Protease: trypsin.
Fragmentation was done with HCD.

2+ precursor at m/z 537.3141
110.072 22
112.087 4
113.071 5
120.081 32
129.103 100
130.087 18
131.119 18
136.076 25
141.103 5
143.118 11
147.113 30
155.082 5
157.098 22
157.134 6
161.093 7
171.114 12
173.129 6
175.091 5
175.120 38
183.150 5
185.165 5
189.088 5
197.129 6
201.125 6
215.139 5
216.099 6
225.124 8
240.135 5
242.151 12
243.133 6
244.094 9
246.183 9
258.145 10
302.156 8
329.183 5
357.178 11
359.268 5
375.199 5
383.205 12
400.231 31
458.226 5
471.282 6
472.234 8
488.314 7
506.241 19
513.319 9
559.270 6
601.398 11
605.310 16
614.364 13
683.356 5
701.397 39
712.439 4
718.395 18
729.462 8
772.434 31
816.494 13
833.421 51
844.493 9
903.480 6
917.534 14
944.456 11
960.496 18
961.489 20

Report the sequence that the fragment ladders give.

The 2+ precursor ion, m/z 537.3141, has neutral mass 1072.614 Da.

From a start of water plus a proton (19.018), the y ions read from the C-terminal end:
y1 147.113: +128.095 = K
y2 246.183: +99.070 = V
y3 359.268: +113.085 = L/I
y4 488.314: +129.046 = E
y5 601.398: +113.084 = L/I
y6 729.462: +128.064 = Q
y7 816.494: +87.032 = S
y8 917.534: +101.040 = T
Intact peptide (MH+) less the final y ion: 156.09 = a gap that could be R, or G + V

Stepping through the b ions from the N-terminus, beginning from a proton (1.007):
b(n) 157.098: +156.091 = a gap that could be R, or G + V
b(n) 258.145: +101.047 = T

So far the sequence reads [156.091 Da]TSQLELVK, with masses in place of the unread parts. Read L as L or I.

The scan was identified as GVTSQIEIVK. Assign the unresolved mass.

Gap 156.091 -> GV (156.090)
The whole peptide comes to 1072.613 Da, against 1072.614 measured.

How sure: 0.99
Marked peaks:
129.103: a2
400.231: y7-NH3++
147.113: y1
157.098: b2
130.087: y1-NH3
917.534: y8
816.494: y7
601.398: y5
258.145: b3
246.183: y2
729.462: y6
488.314: y4
471.282: y4-NH3
359.268: y3
240.135: b3-H2O
458.226: internal-SQIE
329.183: internal-SQI
712.439: y6-NH3